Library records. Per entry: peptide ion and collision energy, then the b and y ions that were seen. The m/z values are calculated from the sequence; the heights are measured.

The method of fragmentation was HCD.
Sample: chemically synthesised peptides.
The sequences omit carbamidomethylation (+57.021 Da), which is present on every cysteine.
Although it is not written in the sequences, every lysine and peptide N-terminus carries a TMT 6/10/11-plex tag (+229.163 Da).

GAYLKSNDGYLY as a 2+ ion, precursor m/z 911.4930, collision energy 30
287.192	30	b1
295.165	10	y2
358.229	40	b2
521.292	60	b3
539.837	30	b6²⁺
596.858	60	b7²⁺
634.376	40	b4
654.372	999	b8²⁺
682.882	220	b9²⁺
764.414	709	b10²⁺
820.956	579	b11²⁺
991.634	20	b5
1188.610	30	y8
1301.694	10	y9
1307.736	10	b8

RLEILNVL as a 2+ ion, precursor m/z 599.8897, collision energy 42
132.102	80	y1
231.170	90	y2
371.245	220	b4²⁺
386.271	80	b1
427.787	360	b5²⁺
458.297	10	y4
484.808	999	b6²⁺
499.355	30	b2
534.342	50	b7²⁺
571.381	30	y5
628.398	270	b3
741.482	170	b4
854.566	140	b5
968.609	370	b6

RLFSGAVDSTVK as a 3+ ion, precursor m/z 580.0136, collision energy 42
193.639	60	b1²⁺
323.716	20	b3²⁺
367.232	40	b4²⁺
376.276	999	y1
386.271	80	b1
395.742	220	b5²⁺
431.261	340	b6²⁺
475.344	470	y2
480.795	120	b7²⁺
538.309	679	b8²⁺
576.392	220	y3
581.825	100	b9²⁺
632.348	40	b10²⁺
646.424	20	b3
663.424	360	y4
681.883	10	b11²⁺
778.451	300	y5
790.477	170	b5
861.514	240	b6
877.519	20	y6
960.583	30	b7
1005.578	20	y8
1075.610	130	b8

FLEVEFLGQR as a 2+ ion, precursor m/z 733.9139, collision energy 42
175.119	849	y1
303.178	80	y2
360.199	180	y3
377.239	839	b1
473.283	60	y4
490.323	310	b2
619.365	999	b3
620.352	669	y5
718.434	480	b4
749.394	160	y6
847.476	979	b5
848.462	659	y7
977.505	150	y8
994.545	300	b6
1090.589	240	y9
1107.629	40	b7

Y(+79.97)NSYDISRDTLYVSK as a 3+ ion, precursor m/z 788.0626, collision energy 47
376.276	999	y1
463.308	619	y2
473.200	240	b1
562.376	300	y3
587.243	220	b2
649.369	60	y9²⁺
674.275	140	b3
705.911	60	y10²⁺
712.308	50	b9²⁺
725.440	230	y4
837.338	110	b4
939.571	40	y6
952.365	599	b5

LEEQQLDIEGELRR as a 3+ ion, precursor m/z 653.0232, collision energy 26
175.119	330	y1
222.656	220	y3²⁺
315.688	430	y5²⁺
343.254	60	b1
380.209	30	y6²⁺
436.751	999	y7²⁺
444.304	30	y3
472.297	100	b2
494.265	40	y8²⁺
550.807	40	y9²⁺
573.347	10	y4
601.339	140	b3
614.836	10	y10²⁺
630.368	90	y5
678.865	130	y11²⁺
729.398	130	b4
743.386	110	y12²⁺
759.411	60	y6
807.908	70	y13²⁺
857.457	150	b5
872.495	30	y7
891.975	260	b13²⁺
987.522	70	y8
1085.568	360	b7
1100.606	10	y9
1198.652	20	b8
1327.694	90	b9
1513.758	30	b11